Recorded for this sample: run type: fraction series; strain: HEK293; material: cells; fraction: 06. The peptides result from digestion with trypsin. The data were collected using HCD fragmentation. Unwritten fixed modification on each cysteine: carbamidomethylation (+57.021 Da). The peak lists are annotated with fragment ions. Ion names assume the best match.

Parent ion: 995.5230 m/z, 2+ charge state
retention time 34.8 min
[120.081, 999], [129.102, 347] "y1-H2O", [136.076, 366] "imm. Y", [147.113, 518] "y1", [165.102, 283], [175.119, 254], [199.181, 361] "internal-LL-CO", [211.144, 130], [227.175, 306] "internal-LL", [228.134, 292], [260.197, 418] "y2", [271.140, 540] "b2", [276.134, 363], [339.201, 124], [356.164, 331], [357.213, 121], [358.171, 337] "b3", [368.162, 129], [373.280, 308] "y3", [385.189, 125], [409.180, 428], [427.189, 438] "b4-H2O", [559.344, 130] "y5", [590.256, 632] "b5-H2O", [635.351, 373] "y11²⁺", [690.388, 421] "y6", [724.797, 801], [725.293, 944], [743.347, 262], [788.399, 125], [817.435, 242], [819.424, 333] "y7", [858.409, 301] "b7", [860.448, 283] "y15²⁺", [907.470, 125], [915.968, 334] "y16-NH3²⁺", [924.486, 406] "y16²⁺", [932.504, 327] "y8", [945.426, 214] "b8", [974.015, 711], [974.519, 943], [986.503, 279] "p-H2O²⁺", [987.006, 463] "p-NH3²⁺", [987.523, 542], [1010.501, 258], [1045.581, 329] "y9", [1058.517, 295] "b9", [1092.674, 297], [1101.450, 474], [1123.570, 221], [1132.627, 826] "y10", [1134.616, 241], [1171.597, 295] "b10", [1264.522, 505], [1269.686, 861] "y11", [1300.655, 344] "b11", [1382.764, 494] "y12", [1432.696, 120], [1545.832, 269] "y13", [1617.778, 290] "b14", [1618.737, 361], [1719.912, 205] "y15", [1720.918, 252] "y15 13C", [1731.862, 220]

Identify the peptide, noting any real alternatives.
(+43.01)-VQSSYLHSLLEMGELLK [0.99]

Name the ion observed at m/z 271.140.
m/z: 271.140 | Ion: b2 | Description: the first 2 residues (VQ), charge 1+

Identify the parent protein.
N-alpha-acetyltransferase 25, NatB auxiliary subunit (NAA25, Q14CX7), residues 945 to 961.